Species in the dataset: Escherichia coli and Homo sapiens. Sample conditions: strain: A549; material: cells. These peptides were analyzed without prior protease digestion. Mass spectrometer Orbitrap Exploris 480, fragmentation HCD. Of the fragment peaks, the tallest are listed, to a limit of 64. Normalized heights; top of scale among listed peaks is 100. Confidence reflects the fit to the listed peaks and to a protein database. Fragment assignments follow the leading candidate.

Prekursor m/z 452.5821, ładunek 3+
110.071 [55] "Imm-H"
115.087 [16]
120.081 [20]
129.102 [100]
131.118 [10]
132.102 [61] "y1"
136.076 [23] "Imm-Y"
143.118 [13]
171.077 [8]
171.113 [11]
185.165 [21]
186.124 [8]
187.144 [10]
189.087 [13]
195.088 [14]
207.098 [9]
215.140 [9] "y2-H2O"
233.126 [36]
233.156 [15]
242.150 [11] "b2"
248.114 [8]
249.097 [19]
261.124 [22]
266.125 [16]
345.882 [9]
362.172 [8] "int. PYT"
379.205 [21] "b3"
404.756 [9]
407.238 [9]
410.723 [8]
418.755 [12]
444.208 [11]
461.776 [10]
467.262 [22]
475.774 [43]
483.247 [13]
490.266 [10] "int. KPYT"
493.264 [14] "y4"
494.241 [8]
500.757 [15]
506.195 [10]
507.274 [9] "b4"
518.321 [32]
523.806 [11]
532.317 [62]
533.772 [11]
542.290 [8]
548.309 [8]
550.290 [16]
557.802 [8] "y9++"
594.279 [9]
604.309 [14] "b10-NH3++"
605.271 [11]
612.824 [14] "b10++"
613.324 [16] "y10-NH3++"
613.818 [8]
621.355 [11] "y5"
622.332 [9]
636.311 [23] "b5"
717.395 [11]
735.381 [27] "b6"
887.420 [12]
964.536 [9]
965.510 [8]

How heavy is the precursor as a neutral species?
Neutral mass = 3 × (m/z − 1.00728) = 1354.724 Da.

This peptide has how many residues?
Its length is 11 residues.

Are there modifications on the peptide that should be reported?
No, none.

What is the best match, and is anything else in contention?
LQHQEVKPYTL
P(correct): 99%

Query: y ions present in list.
y1, y4, y5 and y9.